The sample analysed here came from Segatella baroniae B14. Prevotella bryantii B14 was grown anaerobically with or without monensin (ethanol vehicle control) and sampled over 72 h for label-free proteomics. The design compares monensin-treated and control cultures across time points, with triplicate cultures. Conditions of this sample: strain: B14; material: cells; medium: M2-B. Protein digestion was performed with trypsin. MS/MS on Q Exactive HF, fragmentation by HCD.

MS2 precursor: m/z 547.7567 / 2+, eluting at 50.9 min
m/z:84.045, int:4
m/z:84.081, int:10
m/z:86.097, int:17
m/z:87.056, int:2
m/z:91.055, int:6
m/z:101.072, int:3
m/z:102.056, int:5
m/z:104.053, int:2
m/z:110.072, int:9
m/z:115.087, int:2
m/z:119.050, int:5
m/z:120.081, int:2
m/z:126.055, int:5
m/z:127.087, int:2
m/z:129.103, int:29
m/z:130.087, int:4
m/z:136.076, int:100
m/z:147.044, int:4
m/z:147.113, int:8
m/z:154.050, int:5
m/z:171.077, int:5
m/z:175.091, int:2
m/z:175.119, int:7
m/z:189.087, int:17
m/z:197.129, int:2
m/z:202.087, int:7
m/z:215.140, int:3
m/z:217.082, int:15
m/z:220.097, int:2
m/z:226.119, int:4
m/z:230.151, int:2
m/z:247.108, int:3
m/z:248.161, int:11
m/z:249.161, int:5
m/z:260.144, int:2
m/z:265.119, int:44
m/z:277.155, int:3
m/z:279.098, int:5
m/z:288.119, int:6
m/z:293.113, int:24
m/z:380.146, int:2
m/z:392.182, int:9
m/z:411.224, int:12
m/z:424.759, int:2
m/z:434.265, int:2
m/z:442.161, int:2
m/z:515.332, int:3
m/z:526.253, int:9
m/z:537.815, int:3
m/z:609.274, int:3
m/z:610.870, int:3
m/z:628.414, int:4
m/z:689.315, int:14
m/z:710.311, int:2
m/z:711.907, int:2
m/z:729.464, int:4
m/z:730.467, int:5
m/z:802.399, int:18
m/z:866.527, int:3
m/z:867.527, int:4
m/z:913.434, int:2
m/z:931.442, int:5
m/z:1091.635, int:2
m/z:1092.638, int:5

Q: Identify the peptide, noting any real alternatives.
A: YEIYDYTK, probability 0.99

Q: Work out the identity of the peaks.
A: [(84.045, "imm E-H2O"), (84.081, "imm K-NH3"), (86.097, "imm L/I"), (102.056, "imm E"), (129.103, "y1-H2O+"), (130.087, "y1-NH3+"), (136.076, "imm Y"), (147.113, "y1+"), (230.151, "y2-H2O+"), (248.161, "y2+"), (249.161, "IY-CO internal"), (265.119, "a2+"), (277.155, "IY internal"), (279.098, "YD internal"), (293.113, "b2+"), (380.146, "DYT internal"), (392.182, "IYD internal"), (411.224, "y3+"), (442.161, "YDY internal"), (526.253, "y4+"), (689.315, "y5+"), (802.399, "y6+"), (913.434, "y7-H2O+"), (931.442, "y7+")]

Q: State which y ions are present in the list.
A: y1, y2, y3, y4, y5, y6 and y7.

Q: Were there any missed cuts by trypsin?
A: None present.

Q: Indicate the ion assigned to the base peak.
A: m/z 136.076: imm Y, the immonium ion of tyrosine.